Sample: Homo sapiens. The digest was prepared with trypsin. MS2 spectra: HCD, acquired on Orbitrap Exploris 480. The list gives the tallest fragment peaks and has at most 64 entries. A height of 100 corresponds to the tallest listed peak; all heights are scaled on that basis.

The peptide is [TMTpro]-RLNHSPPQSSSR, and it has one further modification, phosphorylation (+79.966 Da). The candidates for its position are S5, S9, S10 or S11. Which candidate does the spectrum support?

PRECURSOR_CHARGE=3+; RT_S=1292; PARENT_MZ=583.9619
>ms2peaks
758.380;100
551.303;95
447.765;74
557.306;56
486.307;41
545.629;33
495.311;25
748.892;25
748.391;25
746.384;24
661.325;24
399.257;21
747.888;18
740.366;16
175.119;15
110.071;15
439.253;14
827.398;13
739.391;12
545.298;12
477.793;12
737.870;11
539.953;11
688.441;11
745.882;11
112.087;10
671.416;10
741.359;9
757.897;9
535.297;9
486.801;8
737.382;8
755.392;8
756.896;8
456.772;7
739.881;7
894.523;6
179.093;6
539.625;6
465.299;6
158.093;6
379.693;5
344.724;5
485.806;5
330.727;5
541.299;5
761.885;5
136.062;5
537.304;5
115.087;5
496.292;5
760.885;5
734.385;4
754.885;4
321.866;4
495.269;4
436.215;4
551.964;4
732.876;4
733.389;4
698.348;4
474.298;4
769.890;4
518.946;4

The assignment to S5 agrees with y7++ at 379.693, y6 at 661.325 and y7 at 758.380, while the assignment to S9 does not. Agreement with y7++ at 379.693, y6 at 661.325 and y7 at 758.380 is found for S5 but not for S10. For y7++ at 379.693, y6 at 661.325 and y7 at 758.380, S5 gives a match and placement on S11 gives none. S5 is the site: [TMTpro]-RLNHS[Phospho]PPQSSSR.

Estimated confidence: 0.99
Fragment assignments: 110.071 (immonium H), 112.087 (immonium R-NH3), 158.093 (y1-NH3), 175.119 (y1), 344.724 (b3++), 379.693 (y7++), 436.215 (y4), 447.765 (b5-H3PO4++), 496.292 (b6-H3PO4++), 551.303 (precursor-H3PO4+++), 661.325 (y6), 671.416 (b3-NH3), 688.441 (b3), 739.391 (b11-H3PO4++), 740.366 (y7-H2O), 741.359 (y7-NH3), 758.380 (y7), 827.398 (y8-H3PO4), 894.523 (b5-H3PO4)